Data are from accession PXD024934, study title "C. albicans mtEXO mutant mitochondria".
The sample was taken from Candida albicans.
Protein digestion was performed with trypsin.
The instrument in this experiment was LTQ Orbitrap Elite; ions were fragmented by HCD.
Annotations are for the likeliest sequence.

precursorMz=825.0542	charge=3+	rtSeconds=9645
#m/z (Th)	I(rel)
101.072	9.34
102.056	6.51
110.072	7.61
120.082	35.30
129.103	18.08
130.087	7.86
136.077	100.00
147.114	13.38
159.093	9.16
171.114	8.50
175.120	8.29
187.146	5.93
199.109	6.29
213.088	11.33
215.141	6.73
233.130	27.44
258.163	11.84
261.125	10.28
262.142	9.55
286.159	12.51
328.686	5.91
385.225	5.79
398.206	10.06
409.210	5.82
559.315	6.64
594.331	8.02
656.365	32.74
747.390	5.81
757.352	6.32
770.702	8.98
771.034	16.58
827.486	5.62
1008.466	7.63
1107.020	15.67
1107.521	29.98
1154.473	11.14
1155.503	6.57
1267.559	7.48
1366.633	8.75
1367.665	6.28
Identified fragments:
imm Q 101.072
imm E 102.056
imm F 120.082
y1-18 129.103
y1-17 130.087
imm Y 136.077
y1 147.114
internal VA 171.114
internal PT 199.109
a2 233.130
b2 261.125
y2 262.142
internal PTAQ 398.206
y3 409.210
internal PPTAQV 594.331
y6 757.352
y20^3+ 770.702
y20^3+ iso1 771.034
y19^2+ 1107.020
y19^2+ iso1 1107.521
Potential peptides: {"YPPTAQVAFQEGEYLANYFDK with a sodium ion in place of a proton (+21.982 Da); the site is not settled": 0.40}